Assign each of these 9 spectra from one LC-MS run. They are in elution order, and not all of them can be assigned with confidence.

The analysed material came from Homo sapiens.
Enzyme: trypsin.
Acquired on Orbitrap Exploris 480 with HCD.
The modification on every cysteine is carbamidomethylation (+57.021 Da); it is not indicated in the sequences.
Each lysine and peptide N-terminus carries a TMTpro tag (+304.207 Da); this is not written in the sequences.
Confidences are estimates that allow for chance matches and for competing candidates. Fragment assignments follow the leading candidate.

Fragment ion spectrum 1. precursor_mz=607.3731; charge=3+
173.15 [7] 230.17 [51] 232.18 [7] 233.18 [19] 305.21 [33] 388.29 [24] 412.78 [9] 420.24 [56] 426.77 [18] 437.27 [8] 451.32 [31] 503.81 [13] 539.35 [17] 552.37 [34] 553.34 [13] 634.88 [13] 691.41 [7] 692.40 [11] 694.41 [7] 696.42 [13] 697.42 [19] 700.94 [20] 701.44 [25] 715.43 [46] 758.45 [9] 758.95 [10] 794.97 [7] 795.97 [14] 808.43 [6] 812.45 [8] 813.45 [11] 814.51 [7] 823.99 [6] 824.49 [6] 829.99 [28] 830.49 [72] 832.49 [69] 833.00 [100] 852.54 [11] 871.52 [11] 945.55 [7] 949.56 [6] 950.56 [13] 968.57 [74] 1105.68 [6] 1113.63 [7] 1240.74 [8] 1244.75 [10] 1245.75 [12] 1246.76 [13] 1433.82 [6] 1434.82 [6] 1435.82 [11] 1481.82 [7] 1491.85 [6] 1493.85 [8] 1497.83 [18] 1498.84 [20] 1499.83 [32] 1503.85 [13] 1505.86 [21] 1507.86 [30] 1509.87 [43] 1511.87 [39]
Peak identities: intact tag at 305.21, b(1) at 420.24, b(2)^2 at 426.77, y(1) at 451.32, b(4)^2 at 503.81, y(2) at 552.37, b(5)^2 at 553.34, b(6)^2 at 634.88, y(3)-H2O at 697.42, y(7)^2 at 700.94, y(7)^2 iso1 at 701.44, y(3) at 715.43, b(2) at 852.54, y(5) at 871.52, y(6)-H2O at 950.56, y(6) at 968.57, b(5) at 1105.68
Leading candidate: N(deam)KPGVYTK
Certainty: 99%
Competing matches: n/a

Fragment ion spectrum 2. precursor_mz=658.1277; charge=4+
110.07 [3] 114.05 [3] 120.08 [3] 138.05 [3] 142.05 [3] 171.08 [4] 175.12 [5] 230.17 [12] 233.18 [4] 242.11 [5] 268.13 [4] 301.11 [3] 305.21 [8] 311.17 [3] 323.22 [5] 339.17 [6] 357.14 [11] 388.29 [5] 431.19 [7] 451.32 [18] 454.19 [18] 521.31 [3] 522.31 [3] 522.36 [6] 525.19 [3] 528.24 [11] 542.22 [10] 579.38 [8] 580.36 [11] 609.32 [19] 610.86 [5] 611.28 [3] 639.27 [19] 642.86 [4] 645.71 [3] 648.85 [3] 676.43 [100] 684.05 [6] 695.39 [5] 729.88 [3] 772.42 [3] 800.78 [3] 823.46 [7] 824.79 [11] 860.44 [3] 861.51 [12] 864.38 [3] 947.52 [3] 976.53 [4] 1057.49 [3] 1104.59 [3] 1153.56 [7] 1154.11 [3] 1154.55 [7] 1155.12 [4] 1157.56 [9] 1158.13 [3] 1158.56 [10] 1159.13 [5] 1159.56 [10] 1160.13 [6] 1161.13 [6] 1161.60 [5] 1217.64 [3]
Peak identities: intact tag at 305.21, y(1) at 451.32, y(2) at 580.36, b(12)^3 at 645.71, b(13)^3 at 684.05, y(3) at 695.39, b(5)-NH3 at 860.44
Leading candidate: ASREEILAQAKEN(deam)EK
Certainty: 30%
Competing matches: n/a

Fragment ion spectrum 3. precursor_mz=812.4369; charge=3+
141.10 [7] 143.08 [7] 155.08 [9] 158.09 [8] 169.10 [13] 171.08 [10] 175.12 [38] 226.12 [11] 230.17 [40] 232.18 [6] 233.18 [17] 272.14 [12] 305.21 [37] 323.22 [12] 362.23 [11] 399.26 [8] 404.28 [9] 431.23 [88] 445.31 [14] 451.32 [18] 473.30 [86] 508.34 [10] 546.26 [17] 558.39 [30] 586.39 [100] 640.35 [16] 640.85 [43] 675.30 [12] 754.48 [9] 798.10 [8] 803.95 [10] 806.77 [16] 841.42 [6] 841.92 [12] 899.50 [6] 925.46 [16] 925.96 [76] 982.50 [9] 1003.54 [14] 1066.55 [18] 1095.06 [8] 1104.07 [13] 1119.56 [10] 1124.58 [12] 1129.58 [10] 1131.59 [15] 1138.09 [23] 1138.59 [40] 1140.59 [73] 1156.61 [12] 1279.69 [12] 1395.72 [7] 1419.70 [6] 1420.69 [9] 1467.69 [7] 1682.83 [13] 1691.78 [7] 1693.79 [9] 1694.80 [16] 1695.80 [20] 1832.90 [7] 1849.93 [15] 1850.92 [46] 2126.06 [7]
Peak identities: int(PA-CO) at 141.10, int(AA) at 143.08, y(1)-NH3 at 158.09, int(PA) at 169.10, y(1) at 175.12, int(PAG) at 226.12, y(2)-NH3 at 272.14, intact tag at 305.21, y(4) at 431.23, a(2) at 445.31, b(2) at 473.30, y(5) at 546.26, a(3) at 558.39, b(3) at 586.39, y(9)^2 at 640.35, y(6) at 675.30, b(5) at 754.48, prec-NH3^3 at 806.77, y(13)^2 at 841.42, y(13)^2 iso1 at 841.92, y(15)^2 at 925.46, b(9) at 1156.61, y(9) at 1279.69, y(15)-NH3 at 1832.90, y(15) at 1849.93
Leading candidate: PALPAGTEDTAKEDAANR
Certainty: 90%
Competing matches: n/a

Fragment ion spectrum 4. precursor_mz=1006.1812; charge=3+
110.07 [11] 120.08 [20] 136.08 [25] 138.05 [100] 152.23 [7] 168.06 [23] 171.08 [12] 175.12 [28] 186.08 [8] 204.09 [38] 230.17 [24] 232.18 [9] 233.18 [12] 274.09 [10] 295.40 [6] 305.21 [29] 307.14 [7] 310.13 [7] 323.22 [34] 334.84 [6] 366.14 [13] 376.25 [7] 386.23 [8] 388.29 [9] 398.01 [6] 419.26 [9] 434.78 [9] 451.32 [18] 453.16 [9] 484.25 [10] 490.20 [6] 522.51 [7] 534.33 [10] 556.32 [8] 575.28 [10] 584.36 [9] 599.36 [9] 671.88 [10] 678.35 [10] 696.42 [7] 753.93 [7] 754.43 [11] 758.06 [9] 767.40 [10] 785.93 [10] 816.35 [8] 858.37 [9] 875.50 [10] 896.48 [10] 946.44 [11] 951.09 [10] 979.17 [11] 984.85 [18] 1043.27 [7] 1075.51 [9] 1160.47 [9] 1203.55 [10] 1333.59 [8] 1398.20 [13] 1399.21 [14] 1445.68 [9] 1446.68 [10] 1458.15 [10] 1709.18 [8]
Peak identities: y(1) at 175.12, intact tag at 305.21, b(2)^2 at 434.78, b(4)^2 at 534.33, y(5) at 575.28, b(6)^2 at 671.88, b(8)^2 at 785.93, y(7)-NH3 at 816.35, y(8) at 946.44, y(10) at 1203.55, y(12) at 1445.68, y(12) iso1 at 1446.68
Leading candidate: KMAQQM(ox)LDLEEQLEEEEAAR as its M+1 isotope
Certainty: 80%
Competing matches: n/a

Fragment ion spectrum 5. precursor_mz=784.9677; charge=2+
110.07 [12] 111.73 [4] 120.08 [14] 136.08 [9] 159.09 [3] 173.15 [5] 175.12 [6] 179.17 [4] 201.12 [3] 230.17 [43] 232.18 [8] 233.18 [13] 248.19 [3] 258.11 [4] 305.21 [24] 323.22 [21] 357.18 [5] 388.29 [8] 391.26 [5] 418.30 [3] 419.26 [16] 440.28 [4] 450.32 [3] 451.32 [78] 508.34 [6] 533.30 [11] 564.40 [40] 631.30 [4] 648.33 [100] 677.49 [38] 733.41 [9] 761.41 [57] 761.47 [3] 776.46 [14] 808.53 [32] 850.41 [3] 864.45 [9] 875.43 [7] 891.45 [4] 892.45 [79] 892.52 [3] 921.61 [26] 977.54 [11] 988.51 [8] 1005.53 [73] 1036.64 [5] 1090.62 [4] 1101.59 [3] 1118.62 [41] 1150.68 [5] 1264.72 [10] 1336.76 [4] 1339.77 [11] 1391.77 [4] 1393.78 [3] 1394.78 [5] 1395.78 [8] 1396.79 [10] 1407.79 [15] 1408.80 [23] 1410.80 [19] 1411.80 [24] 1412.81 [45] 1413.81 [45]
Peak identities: intact tag at 305.21, a(1) at 391.26, b(1) at 419.26, y(1) at 451.32, b(2) at 533.30, y(2) at 564.40, b(3)-NH3 at 631.30, b(3) at 648.33, y(3) at 677.49, a(4) at 733.41, b(4) at 761.41, prec-NH3^2 at 776.46, y(4) at 808.53, a(5) at 864.45, b(5)-NH3 at 875.43, b(5) at 892.45, y(5) at 921.61, a(6) at 977.54, b(6)-NH3 at 988.51, b(6) at 1005.53, y(6) at 1036.64, a(7) at 1090.62, b(7)-NH3 at 1101.59, b(7) at 1118.62, y(7) at 1150.68
Leading candidate: NNDIMLIK
Certainty: 99%
Competing matches: n/a

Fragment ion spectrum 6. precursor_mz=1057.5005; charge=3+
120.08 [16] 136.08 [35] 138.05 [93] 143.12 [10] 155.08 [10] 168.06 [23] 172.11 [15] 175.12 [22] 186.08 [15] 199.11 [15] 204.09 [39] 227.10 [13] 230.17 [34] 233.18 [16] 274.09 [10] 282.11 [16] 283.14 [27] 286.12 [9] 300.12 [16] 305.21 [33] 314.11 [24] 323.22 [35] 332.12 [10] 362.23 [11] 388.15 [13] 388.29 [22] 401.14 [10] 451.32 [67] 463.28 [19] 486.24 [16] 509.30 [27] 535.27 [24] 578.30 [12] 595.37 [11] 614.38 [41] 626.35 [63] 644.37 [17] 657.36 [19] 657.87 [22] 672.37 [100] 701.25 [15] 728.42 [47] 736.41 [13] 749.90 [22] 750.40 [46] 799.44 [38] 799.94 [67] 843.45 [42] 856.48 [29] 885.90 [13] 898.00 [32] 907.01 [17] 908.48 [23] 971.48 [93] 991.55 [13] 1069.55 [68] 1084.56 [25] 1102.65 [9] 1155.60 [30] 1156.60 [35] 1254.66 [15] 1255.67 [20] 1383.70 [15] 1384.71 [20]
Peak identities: imm F at 120.08, imm Y at 136.08, int(PSD-H2O) at 282.11, int(GQP) at 283.14, int(PSD) at 300.12, intact tag at 305.21, b(1) at 362.23, int(SN(deam)GQ) at 388.15, y(1) at 451.32, b(2) at 509.30, y(6)^2 at 535.27, y(2) at 614.38, a(3) at 644.37, b(3) at 672.37, y(3) at 728.42, y(4) at 843.45, b(6) at 971.48, y(6) at 1069.55, b(7) at 1084.56
Leading candidate: GFYPSDISVEWESN(deam)GQPEN(deam)NYK
Certainty: 70%
Competing matches: GFYPSDISVEWESNGQ(deam)PEN(deam)NYK (5%)

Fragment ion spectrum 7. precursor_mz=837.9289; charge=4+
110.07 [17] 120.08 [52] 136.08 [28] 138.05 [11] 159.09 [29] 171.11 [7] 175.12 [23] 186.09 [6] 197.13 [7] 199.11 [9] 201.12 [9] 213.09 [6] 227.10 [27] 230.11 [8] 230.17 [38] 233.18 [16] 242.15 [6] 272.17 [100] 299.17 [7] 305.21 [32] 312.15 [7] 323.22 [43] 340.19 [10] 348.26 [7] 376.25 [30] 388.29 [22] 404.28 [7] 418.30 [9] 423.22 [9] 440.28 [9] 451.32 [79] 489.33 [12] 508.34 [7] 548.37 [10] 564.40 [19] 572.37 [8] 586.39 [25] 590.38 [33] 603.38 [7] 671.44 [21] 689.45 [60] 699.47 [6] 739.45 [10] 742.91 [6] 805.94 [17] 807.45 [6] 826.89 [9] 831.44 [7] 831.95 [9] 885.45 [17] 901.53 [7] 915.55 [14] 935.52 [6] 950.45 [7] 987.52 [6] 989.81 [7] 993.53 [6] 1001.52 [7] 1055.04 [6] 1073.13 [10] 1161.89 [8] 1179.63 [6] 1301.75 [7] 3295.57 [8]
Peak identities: imm F at 120.08, y(1) at 175.12, y(2) at 272.17, intact tag at 305.21, int(PEL) at 340.19, a(1) at 348.26, b(1) at 376.25, b(2) at 489.33, b(3)-H2O at 572.37, b(3) at 590.38, b(4)-H2O at 671.44, b(4) at 689.45, b(6) at 915.55
Leading candidate: ALTVPELTQQMFDAKNMMAACDPR as its M+2 isotope
Certainty: 90%
Competing matches: n/a

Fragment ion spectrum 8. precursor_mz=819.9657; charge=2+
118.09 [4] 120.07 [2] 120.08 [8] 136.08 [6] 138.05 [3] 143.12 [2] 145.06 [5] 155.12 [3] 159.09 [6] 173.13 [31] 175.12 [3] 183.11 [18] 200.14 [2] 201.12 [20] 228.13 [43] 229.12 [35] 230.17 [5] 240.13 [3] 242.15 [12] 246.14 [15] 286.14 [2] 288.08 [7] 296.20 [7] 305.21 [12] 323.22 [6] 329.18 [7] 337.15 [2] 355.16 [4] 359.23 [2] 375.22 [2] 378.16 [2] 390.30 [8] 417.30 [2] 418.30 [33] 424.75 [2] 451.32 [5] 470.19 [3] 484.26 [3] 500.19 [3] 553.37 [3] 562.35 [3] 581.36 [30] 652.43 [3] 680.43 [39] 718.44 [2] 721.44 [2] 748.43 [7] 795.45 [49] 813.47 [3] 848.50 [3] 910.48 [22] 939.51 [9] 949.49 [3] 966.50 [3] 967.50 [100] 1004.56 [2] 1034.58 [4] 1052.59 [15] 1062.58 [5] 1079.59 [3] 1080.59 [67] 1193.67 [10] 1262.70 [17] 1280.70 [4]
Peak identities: y(1) at 118.09, imm Y at 136.08, int(IS-CO) at 173.13, int(IS-H2O) at 183.11, int(IS) at 201.12, y(2)-H2O at 228.13, y(2)-NH3 at 229.12, int(LQ) at 242.15, y(2) at 246.14, int(DGL) at 286.14, int(DDG) at 288.08, intact tag at 305.21, int(SLQ) at 329.18, y(3) at 359.23, int(YVD) at 378.16, a(1) at 390.30, b(1) at 418.30, a(2) at 553.37, b(2) at 581.36, a(3) at 652.43, b(3) at 680.43, b(4) at 795.45, b(5) at 910.48, a(6) at 939.51, b(6)-H2O at 949.49, b(6) at 967.50, a(7) at 1052.59, b(7)-H2O at 1062.58, b(7) at 1080.59, b(8) at 1193.67, b(9)-H2O at 1262.70, b(9) at 1280.70
Leading candidate: IYVDDGLISLQV
Certainty: 99%
Competing matches: n/a

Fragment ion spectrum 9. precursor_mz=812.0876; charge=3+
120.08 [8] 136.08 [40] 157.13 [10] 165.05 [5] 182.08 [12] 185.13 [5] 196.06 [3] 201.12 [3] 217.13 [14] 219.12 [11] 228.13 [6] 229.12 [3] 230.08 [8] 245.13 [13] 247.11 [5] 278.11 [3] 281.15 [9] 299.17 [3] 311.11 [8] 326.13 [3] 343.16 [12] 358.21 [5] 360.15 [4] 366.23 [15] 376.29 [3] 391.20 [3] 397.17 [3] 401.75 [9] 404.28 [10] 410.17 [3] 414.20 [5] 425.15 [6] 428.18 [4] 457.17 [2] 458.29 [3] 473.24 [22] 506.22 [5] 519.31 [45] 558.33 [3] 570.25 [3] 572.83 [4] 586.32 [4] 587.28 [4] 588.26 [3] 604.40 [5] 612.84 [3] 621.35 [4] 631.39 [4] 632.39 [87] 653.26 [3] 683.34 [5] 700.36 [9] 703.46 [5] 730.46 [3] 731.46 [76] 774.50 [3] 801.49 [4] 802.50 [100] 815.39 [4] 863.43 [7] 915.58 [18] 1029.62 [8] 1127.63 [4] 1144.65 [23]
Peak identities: imm F at 120.08, imm Y at 136.08, int(AI-CO) at 157.13, y(1) at 182.08, int(AI) at 185.13, int(DI-CO) at 201.12, int(PF-CO) at 217.13, int(M(ox)V-CO) at 219.12, int(IN) at 228.13, int(DI) at 229.12, int(PF) at 245.13, int(M(ox)V) at 247.11, int(NY) at 278.11, y(2) at 281.15, int(AIN) at 299.17, int(YM(ox)) at 311.11, int(IND) at 343.16, int(PFI) at 358.21, int(DPF) at 360.15, a(1) at 376.29, int(LNY) at 391.20, b(1) at 404.28, y(3)-H2O at 410.17, int(AIND) at 414.20, int(NYM(ox)) at 425.15, y(3) at 428.18, int(DPFI) at 473.24, int(DLNY) at 506.22, b(2) at 519.31, int(PFIDL) at 586.32, a(3) at 604.40, b(3) at 632.39, int(PFIDLN) at 700.36, a(4) at 703.46, b(4) at 731.46, a(5) at 774.50, b(5) at 802.50, b(6) at 915.58, b(7) at 1029.62, b(8)-NH3 at 1127.63, b(8) at 1144.65
Leading candidate: VDIVAINDPFIDLNYM(ox)VY
Certainty: 99%
Competing matches: n/a